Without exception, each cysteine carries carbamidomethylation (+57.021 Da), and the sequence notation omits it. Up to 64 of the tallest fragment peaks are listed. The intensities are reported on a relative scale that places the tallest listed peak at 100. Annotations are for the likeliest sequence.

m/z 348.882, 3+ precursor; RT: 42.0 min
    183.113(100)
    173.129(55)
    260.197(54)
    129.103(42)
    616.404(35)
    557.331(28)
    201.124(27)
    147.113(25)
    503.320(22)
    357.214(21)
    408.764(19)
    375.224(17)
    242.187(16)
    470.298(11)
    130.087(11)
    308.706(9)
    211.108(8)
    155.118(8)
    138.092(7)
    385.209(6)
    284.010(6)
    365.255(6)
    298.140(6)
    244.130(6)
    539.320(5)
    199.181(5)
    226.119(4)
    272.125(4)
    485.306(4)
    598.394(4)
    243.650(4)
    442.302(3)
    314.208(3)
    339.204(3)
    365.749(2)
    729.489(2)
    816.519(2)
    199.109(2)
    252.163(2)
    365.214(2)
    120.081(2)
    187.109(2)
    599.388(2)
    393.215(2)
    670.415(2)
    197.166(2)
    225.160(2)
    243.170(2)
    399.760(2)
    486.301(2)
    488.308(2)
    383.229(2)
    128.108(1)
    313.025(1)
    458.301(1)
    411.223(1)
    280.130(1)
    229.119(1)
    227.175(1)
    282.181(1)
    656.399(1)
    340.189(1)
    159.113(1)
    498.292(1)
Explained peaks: 147.113 = y_1 +K; 260.197 = y_2 +L; 375.224 = y_3 +D; 503.320 = y_4 +K; 252.163 = y_4 2+; 616.404 = y_5 +L; 308.706 = y_5 2+; 729.489 = y_6 +L; 816.519 = y_7 +S; 408.764 = y_7 2+; 458.301 = y_8 2+ +V; 229.119 = b_2 +EV; 670.415 = b_6; 129.103 = y_1-H2O; 130.087 = y_1-NH3; 242.187 = y_2-H2O; 243.170 = y_2-NH3; 357.214 = y_3-H2O; 485.306 = y_4-H2O; 243.650 = y_4-NH3 2+; 598.394 = y_5-H2O; 399.760 = y_7-H2O 2+; 211.108 = b_2-H2O; 298.140 = b_3-H2O; 411.223 = b_4-H2O; 201.124 = a_2; 159.113 = internal VS-CO; 187.109 = internal VS; 199.181 = internal LL-CO; 227.175 = internal LL; 244.130 = internal KD; 314.208 = internal SLL; 442.302 = internal SLLK; 470.298 = internal LLKD
Leading candidate: EVSLLKDLK
Estimated confidence: 70%
Next best: EVSLLKN[+0.9840]LK, 20%
The fragments do not clearly separate these candidates.

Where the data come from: Sample organism: Homo sapiens. The enzyme used for digestion was trypsin. Fragmentation = HCD.